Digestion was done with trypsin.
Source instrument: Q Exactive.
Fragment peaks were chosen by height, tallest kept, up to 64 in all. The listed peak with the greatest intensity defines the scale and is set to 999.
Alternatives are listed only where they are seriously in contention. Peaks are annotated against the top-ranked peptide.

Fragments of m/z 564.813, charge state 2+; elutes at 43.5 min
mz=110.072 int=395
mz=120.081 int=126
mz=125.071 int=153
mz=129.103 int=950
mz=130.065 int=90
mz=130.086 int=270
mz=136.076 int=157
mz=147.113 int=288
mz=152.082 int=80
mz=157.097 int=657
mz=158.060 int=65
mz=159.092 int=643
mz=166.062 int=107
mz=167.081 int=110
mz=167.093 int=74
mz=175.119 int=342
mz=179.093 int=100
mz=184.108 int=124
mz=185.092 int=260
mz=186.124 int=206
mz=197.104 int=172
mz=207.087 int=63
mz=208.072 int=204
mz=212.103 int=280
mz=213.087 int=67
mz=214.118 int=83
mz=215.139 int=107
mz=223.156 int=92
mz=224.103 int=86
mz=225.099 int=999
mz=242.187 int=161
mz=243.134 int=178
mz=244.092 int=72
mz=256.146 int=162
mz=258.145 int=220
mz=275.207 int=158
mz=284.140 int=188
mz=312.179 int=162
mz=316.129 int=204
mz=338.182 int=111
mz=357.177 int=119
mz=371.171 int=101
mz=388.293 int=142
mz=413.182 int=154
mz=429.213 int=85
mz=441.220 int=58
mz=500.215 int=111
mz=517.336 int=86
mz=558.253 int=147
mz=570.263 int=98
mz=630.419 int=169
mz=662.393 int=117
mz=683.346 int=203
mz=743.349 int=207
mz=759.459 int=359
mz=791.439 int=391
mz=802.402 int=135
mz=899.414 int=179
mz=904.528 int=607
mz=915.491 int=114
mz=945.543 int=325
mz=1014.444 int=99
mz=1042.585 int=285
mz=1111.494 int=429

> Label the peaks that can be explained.
mz,ion
175.119,y1 +R
662.393,y5
791.439,y6 +E
904.528,y7 +I
225.099,b2 +SH
338.182,b3 +I
207.087,b2-H2O
197.104,a2
357.177,int(IEN)
110.072,Imm-H
120.081,Imm-F

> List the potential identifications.
SHIENIFIR [0.99]
Likely interfering peptide: SPWEIELKK (2+, m/z 565.32): y1 147.113, b2 185.092, y2 275.207, b3 371.171, y3 388.293, b4 500.215, y4 517.336, y5 630.419, y6 759.459, y7 945.543